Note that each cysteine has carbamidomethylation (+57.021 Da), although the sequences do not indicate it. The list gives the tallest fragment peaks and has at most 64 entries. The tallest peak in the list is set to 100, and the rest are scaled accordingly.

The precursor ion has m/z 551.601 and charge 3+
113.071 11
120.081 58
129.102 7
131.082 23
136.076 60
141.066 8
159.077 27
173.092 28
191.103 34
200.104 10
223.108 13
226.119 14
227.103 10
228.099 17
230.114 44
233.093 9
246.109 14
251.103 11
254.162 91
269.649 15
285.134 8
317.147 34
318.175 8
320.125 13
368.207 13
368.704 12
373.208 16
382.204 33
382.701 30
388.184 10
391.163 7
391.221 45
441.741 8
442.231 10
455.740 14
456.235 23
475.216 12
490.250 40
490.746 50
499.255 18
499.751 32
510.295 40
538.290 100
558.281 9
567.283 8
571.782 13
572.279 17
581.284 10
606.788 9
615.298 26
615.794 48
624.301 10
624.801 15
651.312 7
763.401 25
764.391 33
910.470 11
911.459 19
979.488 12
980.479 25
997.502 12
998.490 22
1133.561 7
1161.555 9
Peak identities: y2 +TA at 191.103, b2 +RP at 254.162, b3 +H at 391.221, b4 +F at 538.290, b4++ at 269.649, b5++ +P at 318.175, b6 +Q at 763.401, b6++ at 382.204, b7 +F at 910.470, b7++ at 455.740, b8 +S at 997.502, b8++ at 499.255, b10++ +YS at 624.301, y2-H2O at 173.092, y3-H2O at 230.114, y4-H2O at 317.147, y5-H2O at 388.184, y6-H2O at 475.216, b3-H2O at 373.208, b8-H2O at 979.488, b8-NH3 at 980.479, b8-H2O++ at 490.250, b8-NH3++ at 490.746, b9-H2O++ at 571.782, b9-NH3++ at 572.279, b10-H2O++ at 615.298, b10-NH3++ at 615.794, b11-NH3++ at 651.312, a4 at 510.295, int(SA-CO) at 131.082, int(SA-H2O) at 141.066, int(SA) at 159.077, int(SY-CO) at 223.108, int(PQ) at 226.119, int(SAS-H2O) at 228.099, int(SY-H2O) at 233.093, int(SAS) at 246.109, int(SY) at 251.103, int(HF) at 285.134, imm. F at 120.081, imm. Y at 136.076, b10++ M+1 at 624.801
Suggested sequence: RPHFPQFSYSASGTA
Probability correct: 99%
Other possibilities: none in contention
Modifications: none | Elemental formula: C75H105N21O22 | Calculated mass: 1651.7743 Da | Cleavages seen: 9 of 14 | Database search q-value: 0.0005 | Organism: Homo sapiens | Precursor neutral mass: 1651.781 Da | Stretches of unproven order: R1-P2, Y9-S10, A11-G13, T14-A15

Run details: Organism(s): Homo sapiens. The study asks whether arginine methylation directly regulates AKT kinase activity and identifies PRMT5-mediated symmetric dimethylation of AKT1 at R391. For mass spectrometry, HA-AKT1 was expressed in HEK293T cells, immunoprecipitated, gel-purified and digested to map the methylation site. Recorded for this sample: strain: HEK293T; material: cells; genotype: HA-AKT1 overexpression; time: 48 h post transfection; extract: HA immunoprecipitation, AKT1 gel band. The peptides come from proteins digested with trypsin. Recorded with HCD fragmentation (instrument: Orbitrap Fusion Lumos).